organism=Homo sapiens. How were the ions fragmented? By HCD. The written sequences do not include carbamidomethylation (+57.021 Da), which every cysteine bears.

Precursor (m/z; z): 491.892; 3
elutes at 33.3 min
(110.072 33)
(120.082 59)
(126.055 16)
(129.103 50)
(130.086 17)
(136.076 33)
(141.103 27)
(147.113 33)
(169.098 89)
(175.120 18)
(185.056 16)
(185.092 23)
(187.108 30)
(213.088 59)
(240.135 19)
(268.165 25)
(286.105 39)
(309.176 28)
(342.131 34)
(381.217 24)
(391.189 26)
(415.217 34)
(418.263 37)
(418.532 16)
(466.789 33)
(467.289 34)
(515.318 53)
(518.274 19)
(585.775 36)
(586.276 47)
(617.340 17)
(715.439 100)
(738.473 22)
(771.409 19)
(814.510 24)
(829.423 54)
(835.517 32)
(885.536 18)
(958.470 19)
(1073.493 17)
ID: DSTPDEPDVHFSK
Certainty: confident
Monoisotopic mass: 1472.6420 Da
Matched intensity: 43%
Protein: C-Jun-amino-terminal kinase-interacting protein 1 (MAPK8IP1, Q9UQF2)
Organism: Homo sapiens
Stretches of unproven order: D1-T3, P7-D8, F11-S12
Annotation: H immonium (110.07), F immonium (120.08), y1-H2O (129.10), y1-NH3 (130.09), y1 (147.11), b2-H2O (185.06), b3-H2O (286.11), y5++ (309.18), internal PDE (342.13), y3 (381.22), y7++ (415.22), y4 (518.27), y10++ (585.78), y10++ isotope (586.28), y5 (617.34), y7 (829.42), y8 (958.47), y9 (1073.49)